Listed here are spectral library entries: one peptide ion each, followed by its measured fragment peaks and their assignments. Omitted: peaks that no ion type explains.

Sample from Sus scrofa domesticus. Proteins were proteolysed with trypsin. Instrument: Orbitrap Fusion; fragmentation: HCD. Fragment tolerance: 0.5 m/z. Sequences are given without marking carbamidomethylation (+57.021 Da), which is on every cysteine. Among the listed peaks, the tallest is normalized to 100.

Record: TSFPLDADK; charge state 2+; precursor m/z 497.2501
120.18 : 78 <immonium F>
129.11 : 41 <y1-H2O>
147.13 : 32 <y1>
161.06 : 56 <a2>
171.00 : 38 <b2-H2O>
189.08 : 41 <b2>
244.12 : 14 <y2-H2O>
262.05 : 24 <y2>
318.10 : 13 <b3-H2O>
329.85 : 51 <y6(2+)>
333.18 : 43 <y3>
415.15 : 9 <b4-H2O>
430.22 : 9 <y4-H2O>
431.23 : 10 <y4-NH3>
448.17 : 66 <y4>
449.20 : 13 <y4+i>
544.37 : 7 <y5-NH3>
561.36 : 32 <y5>
562.33 : 12 <y5+i>
640.36 : 10 <y6-H2O>
658.41 : 100 <y6>
805.51 : 17 <y7>
Confidence: 99%

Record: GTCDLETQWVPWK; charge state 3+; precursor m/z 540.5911
129.15 : 25 <y1-H2O>
147.09 : 16 <y1>
301.18 : 12 <b3-H2O>
333.17 : 16 <y2>
389.49 : 10 <b7(2+)>
430.35 : 100 <y3>
431.35 : 23 <y3+i>
529.43 : 30 <y4>
530.56 : 10 <y4+i>
547.39 : 9 <b5>
Confidence: 99%

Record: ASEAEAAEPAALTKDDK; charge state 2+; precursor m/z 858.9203
129.13 : 7 <y1-H2O>
140.99 : 9 <b2-H2O>
147.09 : 6 <y1>
159.04 : 15 <b2>
262.09 : 15 <y2>
270.04 : 31 <b3-H2O>
288.19 : 30 <b3>
341.20 : 12 <b4-H2O>
359.26 : 25 <b4>
377.17 : 6 <y3>
460.31 : 8 <a5>
470.19 : 21 <b5-H2O>
488.25 : 19 <b5>
489.41 : 8 <b5+i>
505.25 : 16 <y4>
541.18 : 21 <b6-H2O>
542.30 : 6 <b6-H2O+i>
559.33 : 20 <b6>
560.36 : 7 <b6+i>
606.34 : 22 <y5>
630.24 : 11 <b7>
719.50 : 18 <y6>
790.44 : 13 <y7>
958.51 : 100 <y9>
959.47 : 43 <y9+i>
1087.58 : 24 <y10>
1088.49 : 14 <y10+i>
1158.61 : 42 <y11>
1159.60 : 17 <y11+i>
1229.66 : 21 <y12>
1230.66 : 15 <y12+i>
1358.73 : 12 <y13>
1359.71 : 12 <y13+i>
Confidence: 99%